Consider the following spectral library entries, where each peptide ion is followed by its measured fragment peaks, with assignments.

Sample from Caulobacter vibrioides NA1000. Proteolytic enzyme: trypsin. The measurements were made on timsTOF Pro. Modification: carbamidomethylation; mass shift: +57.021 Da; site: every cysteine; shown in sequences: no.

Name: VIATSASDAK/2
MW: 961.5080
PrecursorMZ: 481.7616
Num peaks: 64
213.156 14 b2
253.133 32
268.122 21
284.197 16 b3
286.139 19
305.092 14
313.152 32
329.145 13
333.176 46 y3
334.152 13
345.142 13 int(ASDA)
347.161 15
357.141 30
363.150 17
368.648 16
376.691 16
382.101 30
384.189 22
388.192 15
401.185 15
413.661 13
414.163 41
414.205 14
420.209 94 y4
423.735 17
426.160 17
444.276 19
445.182 15
445.794 22
462.181 63
472.757 28 precursor-H2O++
473.220 21
473.241 20 precursor-NH3++
491.245 76 y5
498.199 25
515.206 30
515.220 35
533.227 65
560.261 30 y6-H2O
571.237 22
572.232 31
578.279 173 y6
586.240 17
586.255 17
618.770 15
646.307 16
662.320 20
673.323 19
679.325 392 y7
679.349 13
682.260 23
689.275 16
690.300 13
700.267 127
717.347 30
721.372 17
732.336 45
732.358 87 y8-H2O
749.308 28
750.360 999 y8
799.343 19
845.426 24 y9-H2O
863.447 71 y9
961.507 46
Conf.: firm, 99%